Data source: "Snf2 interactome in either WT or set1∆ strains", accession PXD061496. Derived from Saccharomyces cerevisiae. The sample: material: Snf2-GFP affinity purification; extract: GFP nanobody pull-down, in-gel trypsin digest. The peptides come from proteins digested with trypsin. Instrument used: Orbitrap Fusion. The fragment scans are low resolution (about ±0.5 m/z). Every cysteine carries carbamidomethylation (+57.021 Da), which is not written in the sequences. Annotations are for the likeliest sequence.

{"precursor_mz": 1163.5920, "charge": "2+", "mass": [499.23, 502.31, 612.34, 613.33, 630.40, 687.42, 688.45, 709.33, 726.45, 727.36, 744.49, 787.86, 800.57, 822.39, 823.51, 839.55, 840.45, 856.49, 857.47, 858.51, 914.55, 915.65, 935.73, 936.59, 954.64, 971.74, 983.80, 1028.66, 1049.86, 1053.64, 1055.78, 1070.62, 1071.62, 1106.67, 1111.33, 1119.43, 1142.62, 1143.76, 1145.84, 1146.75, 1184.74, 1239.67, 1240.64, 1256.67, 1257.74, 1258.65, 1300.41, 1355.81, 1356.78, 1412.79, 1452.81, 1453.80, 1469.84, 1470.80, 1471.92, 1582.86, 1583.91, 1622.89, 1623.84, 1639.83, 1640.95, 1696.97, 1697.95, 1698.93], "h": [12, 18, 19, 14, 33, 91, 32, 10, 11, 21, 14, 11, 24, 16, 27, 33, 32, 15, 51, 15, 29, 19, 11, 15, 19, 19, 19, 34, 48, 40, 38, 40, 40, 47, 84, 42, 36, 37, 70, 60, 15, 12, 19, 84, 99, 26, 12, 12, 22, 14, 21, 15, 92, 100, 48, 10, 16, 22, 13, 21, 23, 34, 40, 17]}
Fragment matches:
ion	m/z
y4	502.31
y5	630.40
y6	687.42
y7	800.57
y8	914.55
y9	1028.66
y10	1142.62
y11	1256.67
y12	1355.81
y13	1469.84
y14	1582.86
y15	1697.95
b7	744.49
b8	857.47
b10	1070.62
b11	1184.74
b13	1412.79
b15	1639.83
b16	1696.97
y11-NH3	1239.67
y13-NH3	1452.81
b5-NH3	499.23
b6-NH3	612.34
b7-H2O	726.45
b7-NH3	727.36
b8-H2O	839.55
b15-NH3	1622.89
y6 13C	688.45
b8 13C	858.51
y8 13C	915.65
y13-NH3 13C	1453.80
y13 13C	1470.80
b15-NH3 13C	1623.84
b15 13C	1640.95
y15 13C	1698.93
Sequence: SLNSNIN(deam)INVNNNNIGQQQVK
Posterior probability: 35%
Alternatives: SLNSN(deam)ININVNNNNIGQQQVK - 30%; SLN(deam)SNININVNNNNIGQQQVK - 30%
These differ only in where the modification sits.
From protein: SWI/SNF chromatin-remodeling complex subunit SWI1 (SWI1, P09547); Species: Saccharomyces cerevisiae; Observed mass: 2325.169 Da